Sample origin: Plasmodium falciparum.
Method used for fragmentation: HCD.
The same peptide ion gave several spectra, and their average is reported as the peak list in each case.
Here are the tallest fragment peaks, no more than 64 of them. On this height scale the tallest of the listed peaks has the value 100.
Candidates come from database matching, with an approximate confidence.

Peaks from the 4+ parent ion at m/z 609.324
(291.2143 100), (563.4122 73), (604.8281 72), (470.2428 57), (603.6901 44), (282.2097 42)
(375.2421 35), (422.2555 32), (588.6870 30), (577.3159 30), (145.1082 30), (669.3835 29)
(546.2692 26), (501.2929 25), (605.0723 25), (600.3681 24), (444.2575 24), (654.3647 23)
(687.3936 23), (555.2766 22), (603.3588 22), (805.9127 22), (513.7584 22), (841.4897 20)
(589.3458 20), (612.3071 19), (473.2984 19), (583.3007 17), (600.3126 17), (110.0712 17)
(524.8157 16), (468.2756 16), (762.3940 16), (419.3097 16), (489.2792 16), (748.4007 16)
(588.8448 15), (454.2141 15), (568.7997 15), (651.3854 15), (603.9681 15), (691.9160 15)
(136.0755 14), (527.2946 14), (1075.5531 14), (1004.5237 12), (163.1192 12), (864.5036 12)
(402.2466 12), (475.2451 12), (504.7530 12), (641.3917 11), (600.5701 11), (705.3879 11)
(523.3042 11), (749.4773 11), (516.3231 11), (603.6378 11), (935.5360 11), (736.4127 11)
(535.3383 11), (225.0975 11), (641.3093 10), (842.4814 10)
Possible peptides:
#1 [iTRAQ4plex]-VAWVSHDSTVC[Carbamidomethyl]LADADK[iTRAQ4plex]K[iTRAQ4plex] 99%
Modifications: an iTRAQ 4-plex tag on the N-terminus, carbamidomethylation on C11, an iTRAQ 4-plex tag on K17 and an iTRAQ 4-plex tag on K18; Formula: C98[13C]9H172N27[15N]3O32S; Theoretical neutral mass: 2433.2688 Da; Matched intensity: 57%; Cleavages seen: 14 of 17; Stretches of unproven order: V1-W3, A15-D16
Peak identities: 291.2143 is y1 | 563.4122 is y2 | 604.8281 is y8^2 | 470.2428 is b7^2 | 282.2097 is y2^2 | 375.2421 is y4^2 | 145.1082 is tag ion | 669.3835 is b5-H2O | 501.2929 is b3 | 605.0723 is p-NH3^4 | 600.3681 is b4 | 654.3647 is y9^2 | 687.3936 is b5 | 555.2766 is b9-H2O^2 | 805.9127 is y12^2 | 513.7584 is b8^2 | 612.3071 is y14^3 | 473.2984 is a3 | 583.3007 is y13^3 | 110.0712 is imm. H | 524.8157 is y7^2 | 468.2756 is y6^2 | 748.4007 is y11^2 | 864.5036 is y5 | 504.7530 is b8-H2O^2 | 749.4773 is y4 | 935.5360 is y6 | 225.0975 is internal SH